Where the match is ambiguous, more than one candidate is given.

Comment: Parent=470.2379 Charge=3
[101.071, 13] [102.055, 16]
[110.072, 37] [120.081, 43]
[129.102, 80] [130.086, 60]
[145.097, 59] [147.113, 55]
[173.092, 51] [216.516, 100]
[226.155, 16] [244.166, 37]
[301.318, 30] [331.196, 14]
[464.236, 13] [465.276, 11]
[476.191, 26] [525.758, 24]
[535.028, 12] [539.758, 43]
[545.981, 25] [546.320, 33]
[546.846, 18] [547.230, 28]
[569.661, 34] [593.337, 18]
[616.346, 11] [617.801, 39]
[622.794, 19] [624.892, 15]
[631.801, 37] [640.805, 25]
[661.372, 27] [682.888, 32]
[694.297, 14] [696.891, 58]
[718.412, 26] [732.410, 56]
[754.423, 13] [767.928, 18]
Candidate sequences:
#1 RCSEAFVREPSK: 0.99
Modifications: none
Chemical formula: C59H97N19O19S
Precursor mass error: -0.7 ppm
Cleavages seen: 6 of 11
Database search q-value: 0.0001
Protein match: Carnitine O-palmitoyltransferase 2, mitochondrial (Cpt2, P52825)
Measured neutral mass: 1407.692 Da
Residues the ladder does not order: R1-E4, R8-E9, P10-S11
Assigned peaks: y1 147.113, y3 331.196, y5 616.346, b4 476.191, b5 547.230, b6 694.297, b9^2+ 539.758, b11^2+ 631.801, y1-H2O 129.102, y1-NH3 130.086, y11-H2O^2+ 617.801, b11-H2O^2+ 622.794, p-H2O^3+ 464.236, E immonium 102.055, F immonium 120.081

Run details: In terms of species, the sample is from Mus musculus. Experimental condition: strain: C57BL/10J; extract: SDS lysate, MED FASP LysC and trypsin digest. The peptides come from proteins digested with trypsin. Instrument: Q Exactive HF; fragmentation: HCD.